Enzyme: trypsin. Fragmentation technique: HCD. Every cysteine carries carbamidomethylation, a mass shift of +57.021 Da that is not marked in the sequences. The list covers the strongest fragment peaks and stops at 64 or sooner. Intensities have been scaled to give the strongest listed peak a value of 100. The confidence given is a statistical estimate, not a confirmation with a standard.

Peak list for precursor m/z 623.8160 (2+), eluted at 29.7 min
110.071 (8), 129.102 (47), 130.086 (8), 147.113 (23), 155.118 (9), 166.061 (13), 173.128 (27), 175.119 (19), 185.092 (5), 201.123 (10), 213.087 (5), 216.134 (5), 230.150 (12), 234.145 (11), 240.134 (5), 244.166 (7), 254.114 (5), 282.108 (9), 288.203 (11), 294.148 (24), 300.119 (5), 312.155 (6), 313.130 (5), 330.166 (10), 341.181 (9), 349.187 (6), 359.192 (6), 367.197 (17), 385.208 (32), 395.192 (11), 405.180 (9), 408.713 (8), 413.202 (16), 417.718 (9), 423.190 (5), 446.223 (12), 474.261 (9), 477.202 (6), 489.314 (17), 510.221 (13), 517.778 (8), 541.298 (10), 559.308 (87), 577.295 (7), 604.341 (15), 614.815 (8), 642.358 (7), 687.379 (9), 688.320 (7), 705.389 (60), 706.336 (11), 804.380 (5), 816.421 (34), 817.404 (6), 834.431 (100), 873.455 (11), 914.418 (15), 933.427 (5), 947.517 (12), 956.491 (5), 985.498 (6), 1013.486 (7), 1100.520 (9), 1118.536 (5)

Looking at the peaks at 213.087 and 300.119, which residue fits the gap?
The difference is 87.032, which corresponds to serine (S), residue mass 87.032.

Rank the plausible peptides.
(-17.03)-QTSIETDRVSK (99%)

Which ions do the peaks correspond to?
834.43 → y7
705.39 → y6
129.10 → y1-H2O
816.42 → y7-H2O
385.21 → a4
173.13 → int(SI-CO)
147.11 → y1
489.31 → y4
413.20 → b4
604.34 → y5
914.42 → b8
947.52 → y8
395.19 → b4-H2O
234.15 → y2
330.17 → int(SIE)
201.12 → int(SI)
474.26 → y8++
282.11 → b3-H2O
417.72 → y7++
687.38 → y6-H2O
1100.52 → b10
130.09 → y1-NH3
614.82 → p-H2O++
408.71 → y7-H2O++
517.78 → y9++
1013.49 → b9
817.40 → y7-NH3
985.50 → a9
312.16 → int(SIE-H2O)
300.12 → b3
216.13 → y2-H2O
185.09 → a2
213.09 → b2

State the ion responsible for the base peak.
What appears at m/z 834.431 is y7, namely the last 7 residues (ETDRVSK), charge 1+.

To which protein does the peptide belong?
Rab5 GDP/GTP exchange factor (RABGEF1, Q9UJ41), residues 130 to 140.

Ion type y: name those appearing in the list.
y1, y2, y4, y5, y6, y7, y8 and y9.